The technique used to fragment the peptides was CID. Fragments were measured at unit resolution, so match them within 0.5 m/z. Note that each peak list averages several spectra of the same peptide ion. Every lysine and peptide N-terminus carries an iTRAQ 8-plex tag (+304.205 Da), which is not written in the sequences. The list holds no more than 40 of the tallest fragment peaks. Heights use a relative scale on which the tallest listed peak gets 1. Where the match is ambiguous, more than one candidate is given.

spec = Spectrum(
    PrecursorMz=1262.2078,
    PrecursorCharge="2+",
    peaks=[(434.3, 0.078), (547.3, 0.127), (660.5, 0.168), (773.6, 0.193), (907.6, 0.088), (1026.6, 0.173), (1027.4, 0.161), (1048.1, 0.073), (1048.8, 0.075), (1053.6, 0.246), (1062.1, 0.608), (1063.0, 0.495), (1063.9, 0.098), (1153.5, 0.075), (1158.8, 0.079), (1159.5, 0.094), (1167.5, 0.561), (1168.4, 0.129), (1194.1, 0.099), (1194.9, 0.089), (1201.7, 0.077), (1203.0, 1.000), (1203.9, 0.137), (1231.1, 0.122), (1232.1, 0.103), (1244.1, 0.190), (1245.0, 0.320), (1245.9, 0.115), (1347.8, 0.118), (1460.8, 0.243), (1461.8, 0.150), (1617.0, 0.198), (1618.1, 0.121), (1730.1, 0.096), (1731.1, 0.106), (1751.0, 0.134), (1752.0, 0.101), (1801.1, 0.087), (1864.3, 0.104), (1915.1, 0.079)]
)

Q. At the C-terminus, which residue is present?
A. The residue is threonine (T).

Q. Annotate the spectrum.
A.
907.6 y9
1751.0 y18
434.3 b1 +E
547.3 b2 +I
660.5 b3 +I
773.6 b4 +L
1347.8 b10
1460.8 b11 +I
1617.0 b13 +GV
1730.1 b14 +L
1801.1 b15 +A
1915.1 b16 +N
1026.6 b17²⁺ +H
1062.1 b18²⁺ +A
1167.5 b20²⁺ +PI
1203.0 b21²⁺ +A
1158.8 y12-H2O
1201.7 b9-H2O
1461.8 b11 13C
1618.1 b13 13C
1731.1 b14 13C
1752.0 y18 13C

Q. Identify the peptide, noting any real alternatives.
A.
- EIILSTNSGQIGVLANHAPIAT (0.99)